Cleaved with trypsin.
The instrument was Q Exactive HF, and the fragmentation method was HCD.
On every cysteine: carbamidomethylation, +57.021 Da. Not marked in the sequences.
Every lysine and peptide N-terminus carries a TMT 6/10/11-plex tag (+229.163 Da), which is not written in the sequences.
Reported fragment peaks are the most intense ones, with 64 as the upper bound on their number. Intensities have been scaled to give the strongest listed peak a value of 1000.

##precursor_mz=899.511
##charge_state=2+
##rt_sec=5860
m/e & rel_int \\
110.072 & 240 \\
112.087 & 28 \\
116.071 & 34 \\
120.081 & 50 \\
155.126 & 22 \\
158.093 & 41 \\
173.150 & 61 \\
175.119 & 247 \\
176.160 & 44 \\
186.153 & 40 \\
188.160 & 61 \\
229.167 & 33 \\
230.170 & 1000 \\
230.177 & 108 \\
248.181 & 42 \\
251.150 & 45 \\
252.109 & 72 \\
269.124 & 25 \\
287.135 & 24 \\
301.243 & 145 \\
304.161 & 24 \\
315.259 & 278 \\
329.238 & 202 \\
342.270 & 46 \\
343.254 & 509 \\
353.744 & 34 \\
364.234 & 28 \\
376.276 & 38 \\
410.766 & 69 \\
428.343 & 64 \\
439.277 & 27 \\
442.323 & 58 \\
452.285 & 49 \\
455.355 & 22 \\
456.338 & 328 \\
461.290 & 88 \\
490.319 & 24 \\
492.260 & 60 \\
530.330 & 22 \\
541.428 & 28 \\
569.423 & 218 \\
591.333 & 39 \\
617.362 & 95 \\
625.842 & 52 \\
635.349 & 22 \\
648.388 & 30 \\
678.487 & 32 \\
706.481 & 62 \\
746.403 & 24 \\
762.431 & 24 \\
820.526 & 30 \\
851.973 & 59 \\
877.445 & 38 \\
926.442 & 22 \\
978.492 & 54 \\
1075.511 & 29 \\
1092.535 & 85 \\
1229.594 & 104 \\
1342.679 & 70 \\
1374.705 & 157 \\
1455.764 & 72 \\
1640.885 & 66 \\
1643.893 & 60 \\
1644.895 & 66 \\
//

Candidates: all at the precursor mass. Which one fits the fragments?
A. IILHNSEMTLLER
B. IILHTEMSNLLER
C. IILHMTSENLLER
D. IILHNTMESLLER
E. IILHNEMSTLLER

Choice D, IILHNTMESLLER.

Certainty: 0.99
Explained peaks: 175.119 = y1, 304.161 = y2, 530.330 = y4, 617.362 = y5, 746.403 = y6, 877.445 = y7, 978.492 = y8, 1092.535 = y9, 1229.594 = y10, 1342.679 = y11, 1455.764 = y12, 343.254 = b1, 456.338 = b2, 569.423 = b3, 706.481 = b4, 820.526 = b5, 461.290 = b6++, 591.333 = b8++, 158.093 = y1-NH3, 287.135 = y2-NH3, 1075.511 = y9-NH3, 452.285 = b6-H2O++, 625.842 = b9-H2O++, 315.259 = a1, 428.343 = a2, 541.428 = a3, 678.487 = a4, 251.150 = LH internal, 252.109 = HN internal, 364.234 = ILH internal, 110.072 = immonium H, 112.087 = immonium R-NH3, 230.170 = cleaved tag